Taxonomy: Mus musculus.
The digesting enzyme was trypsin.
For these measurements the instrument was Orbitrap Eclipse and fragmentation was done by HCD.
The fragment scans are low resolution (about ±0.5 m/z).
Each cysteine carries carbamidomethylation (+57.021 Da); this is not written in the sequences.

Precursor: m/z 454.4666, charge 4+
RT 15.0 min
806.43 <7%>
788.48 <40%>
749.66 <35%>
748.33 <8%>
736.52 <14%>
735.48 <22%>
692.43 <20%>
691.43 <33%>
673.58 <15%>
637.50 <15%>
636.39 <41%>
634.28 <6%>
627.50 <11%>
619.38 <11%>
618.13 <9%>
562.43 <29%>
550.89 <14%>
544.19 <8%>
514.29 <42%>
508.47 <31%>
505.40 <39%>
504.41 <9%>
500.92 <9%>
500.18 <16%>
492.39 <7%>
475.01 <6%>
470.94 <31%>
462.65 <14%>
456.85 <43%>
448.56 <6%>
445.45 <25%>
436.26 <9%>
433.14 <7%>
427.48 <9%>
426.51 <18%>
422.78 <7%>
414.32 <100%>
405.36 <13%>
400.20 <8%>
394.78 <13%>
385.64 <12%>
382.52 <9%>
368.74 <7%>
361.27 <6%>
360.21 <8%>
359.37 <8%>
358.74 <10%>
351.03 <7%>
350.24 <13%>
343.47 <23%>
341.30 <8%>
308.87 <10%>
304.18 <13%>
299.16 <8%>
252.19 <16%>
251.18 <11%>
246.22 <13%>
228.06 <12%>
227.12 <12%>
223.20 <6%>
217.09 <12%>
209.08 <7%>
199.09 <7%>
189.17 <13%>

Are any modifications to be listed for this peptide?
No, none.

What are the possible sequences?
RRPCEQISPEEEER
Posterior probability: 0.99

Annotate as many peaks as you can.
304.18 -> y2, 433.14 -> y3, 562.43 -> y4, 691.43 -> y5, 788.48 -> y6, 394.78 -> y6++, 350.24 -> b5++, 414.32 -> b6++, 470.94 -> b7++, 514.29 -> b8++, 627.50 -> b10++

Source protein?
Fos-related antigen 1 (Fosl1, P48755), residues 94 to 107.

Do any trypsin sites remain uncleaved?
Missed cleavages: 1; C-terminal to R1.

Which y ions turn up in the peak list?
y2, y3, y4, y5 and y6.

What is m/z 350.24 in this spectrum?
m/z 350.24 is identified as b5++, representing the first 5 residues (RRPCE), charge 2+.